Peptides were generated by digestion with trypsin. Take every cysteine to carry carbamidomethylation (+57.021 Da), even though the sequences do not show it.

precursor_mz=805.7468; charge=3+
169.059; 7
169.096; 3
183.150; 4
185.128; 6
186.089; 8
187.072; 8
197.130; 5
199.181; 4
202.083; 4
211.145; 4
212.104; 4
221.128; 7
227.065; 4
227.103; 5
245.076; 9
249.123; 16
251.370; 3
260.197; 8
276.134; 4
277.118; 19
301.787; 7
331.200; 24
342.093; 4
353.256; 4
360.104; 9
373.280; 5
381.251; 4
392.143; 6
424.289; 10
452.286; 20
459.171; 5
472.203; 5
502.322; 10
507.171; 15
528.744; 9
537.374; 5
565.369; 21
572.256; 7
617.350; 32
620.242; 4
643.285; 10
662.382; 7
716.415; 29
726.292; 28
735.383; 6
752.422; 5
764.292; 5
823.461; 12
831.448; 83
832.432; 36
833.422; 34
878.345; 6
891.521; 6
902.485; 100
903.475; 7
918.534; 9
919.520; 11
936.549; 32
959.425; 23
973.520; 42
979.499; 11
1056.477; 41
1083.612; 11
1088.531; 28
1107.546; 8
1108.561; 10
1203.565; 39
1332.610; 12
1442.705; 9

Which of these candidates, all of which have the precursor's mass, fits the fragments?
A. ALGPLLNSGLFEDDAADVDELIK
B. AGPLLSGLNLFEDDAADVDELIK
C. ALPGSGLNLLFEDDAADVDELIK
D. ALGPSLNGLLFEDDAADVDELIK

Option A, ALGPLLNSGLFEDDAADVDELIK. How many b and y ions match? 18 for A, 16 for B, 16 for C and 16 for D.

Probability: 0.99
Fragment assignments:
902.485,y_8
831.448,y_7
973.520,y_9
1203.565,y_11
936.549,b_10
617.350,y_5
716.415,y_6
1088.531,y_10
565.369,b_6
452.286,b_5
277.118,FE internal
249.123,FE-CO internal
507.171,FEDD internal
1332.610,y_12
823.461,b_9
1083.612,b_11
919.520,b_10-NH3
502.322,y_4
424.289,a_5
245.076,ED internal
360.104,EDD internal
1442.705,b_14
918.534,b_10-H2O
1107.546,y_21-NH3++
187.072,DA internal
260.197,y_2
662.382,b_7-NH3
392.143,FED internal
185.128,b_2
537.374,a_6
459.171,DVDE internal
373.280,y_3
211.145,PL internal
381.251,LGPL internal
183.150,PL-CO internal
202.083,NS internal
342.093,EDD-H2O internal
227.065,ED-H2O internal